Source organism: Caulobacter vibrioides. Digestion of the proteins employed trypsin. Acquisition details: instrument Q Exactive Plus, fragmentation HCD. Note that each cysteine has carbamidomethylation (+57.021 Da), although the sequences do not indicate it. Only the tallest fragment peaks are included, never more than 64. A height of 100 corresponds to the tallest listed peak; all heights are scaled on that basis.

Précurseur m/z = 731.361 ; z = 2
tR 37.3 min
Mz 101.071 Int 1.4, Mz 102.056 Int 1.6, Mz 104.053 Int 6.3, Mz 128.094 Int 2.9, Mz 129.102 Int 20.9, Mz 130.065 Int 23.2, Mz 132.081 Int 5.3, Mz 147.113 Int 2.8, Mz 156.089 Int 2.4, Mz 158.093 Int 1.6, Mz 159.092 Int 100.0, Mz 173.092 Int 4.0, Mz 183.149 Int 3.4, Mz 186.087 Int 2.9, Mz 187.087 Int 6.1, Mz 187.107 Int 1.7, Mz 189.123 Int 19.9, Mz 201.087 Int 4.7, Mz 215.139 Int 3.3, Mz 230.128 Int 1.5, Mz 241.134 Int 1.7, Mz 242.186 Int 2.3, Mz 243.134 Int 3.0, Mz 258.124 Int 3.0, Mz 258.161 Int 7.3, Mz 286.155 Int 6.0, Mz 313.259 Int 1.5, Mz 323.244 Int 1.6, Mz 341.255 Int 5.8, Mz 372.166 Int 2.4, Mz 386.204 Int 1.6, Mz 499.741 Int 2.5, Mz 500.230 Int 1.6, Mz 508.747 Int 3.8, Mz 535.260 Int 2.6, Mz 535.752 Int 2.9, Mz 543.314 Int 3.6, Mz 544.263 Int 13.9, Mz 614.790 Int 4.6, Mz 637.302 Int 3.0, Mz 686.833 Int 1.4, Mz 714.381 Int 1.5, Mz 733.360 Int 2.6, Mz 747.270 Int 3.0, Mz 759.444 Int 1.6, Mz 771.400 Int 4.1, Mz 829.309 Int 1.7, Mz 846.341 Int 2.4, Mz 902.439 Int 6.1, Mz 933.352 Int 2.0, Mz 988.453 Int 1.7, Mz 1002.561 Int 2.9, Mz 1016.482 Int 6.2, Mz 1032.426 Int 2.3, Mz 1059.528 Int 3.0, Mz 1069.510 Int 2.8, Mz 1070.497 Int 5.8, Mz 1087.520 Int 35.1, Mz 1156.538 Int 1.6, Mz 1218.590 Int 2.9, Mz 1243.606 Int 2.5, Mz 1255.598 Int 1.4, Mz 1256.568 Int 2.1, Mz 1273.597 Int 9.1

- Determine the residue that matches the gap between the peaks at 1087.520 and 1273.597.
  Gap 186.077: tryptophan (W), residue mass 186.079.

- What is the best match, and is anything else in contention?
  KIVSDGNGMNAWVA
ID confidence: secure, 99%

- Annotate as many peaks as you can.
  189.123 -> y2+, 242.186 -> b2+, 341.255 -> b3+, 543.314 -> b5+, 714.381 -> b7+, 771.400 -> b8+, 386.204 -> b8++, 902.439 -> b9+, 1016.482 -> b10+, 508.747 -> b10++, 1087.520 -> b11+, 544.263 -> b11++, 1273.597 -> b12+, 637.302 -> b12++, 686.833 -> b13++, 323.244 -> b3-H2O+, 499.741 -> b10-H2O++, 500.230 -> b10-NH3++, 1069.510 -> b11-H2O+, 1070.497 -> b11-NH3+, 535.260 -> b11-H2O++, 535.752 -> b11-NH3++, 1255.598 -> b12-H2O+, 1256.568 -> b12-NH3+, 313.259 -> a3+, 1059.528 -> a11+, 158.093 -> NA-CO internal, 186.087 -> NA internal, 187.107 -> VS internal, 230.128 -> AW-CO internal, 258.124 -> AW internal, 258.161 -> WV-CO internal, 286.155 -> WV internal, 372.166 -> NAW internal, 104.053 -> Imm-M, 159.092 -> Imm-W

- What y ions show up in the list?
  y2.

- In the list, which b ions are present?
  b2, b3, b5, b7, b8, b9, b10, b11, b12 and b13.

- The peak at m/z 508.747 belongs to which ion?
  The ion b10++ gives the peak at m/z 508.747; it corresponds to the first 10 residues (KIVSDGNGMN), charge 2+.

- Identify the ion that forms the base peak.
  mz=159.092; ion=Imm-W; description=the immonium ion of tryptophan